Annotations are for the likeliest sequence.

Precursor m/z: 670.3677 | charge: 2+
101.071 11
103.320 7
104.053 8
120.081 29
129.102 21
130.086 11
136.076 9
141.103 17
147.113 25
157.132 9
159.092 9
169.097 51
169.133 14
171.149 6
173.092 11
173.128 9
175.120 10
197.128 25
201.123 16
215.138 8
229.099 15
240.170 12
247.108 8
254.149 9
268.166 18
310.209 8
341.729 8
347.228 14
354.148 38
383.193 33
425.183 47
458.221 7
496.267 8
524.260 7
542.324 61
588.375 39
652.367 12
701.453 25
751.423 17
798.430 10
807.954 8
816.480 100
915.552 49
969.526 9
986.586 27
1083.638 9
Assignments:
  147.113 y1+
  347.228 y3+
  588.375 y6+
  701.453 y7+
  816.480 y8+
  915.552 y9+
  986.586 y10+
  1083.638 y11+
  542.324 y11++
  354.148 b3+
  425.183 b4+
  524.260 b5+
  129.102 y1-H2O+
  130.086 y1-NH3+
  229.099 a2+
  141.103 internal PA-CO
  169.097 internal PA
  173.128 internal TV-CO
  197.128 internal LT-H2O
  201.123 internal TV
  215.138 internal LT
  268.166 internal PAV
  383.193 internal PAVD
Call: C(pyrocam)IPAVDIGALTVK
Confidence: 0.35
Lower-ranked matches: C(pyrocam)IPAVDLGALTVK 0.35; other 0.30
The sequence fits with Ile and with Leu.

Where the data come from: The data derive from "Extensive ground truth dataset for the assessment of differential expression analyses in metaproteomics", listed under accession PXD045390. Protein cleavage by trypsin. Measured on Orbitrap Exploris 480 (HCD).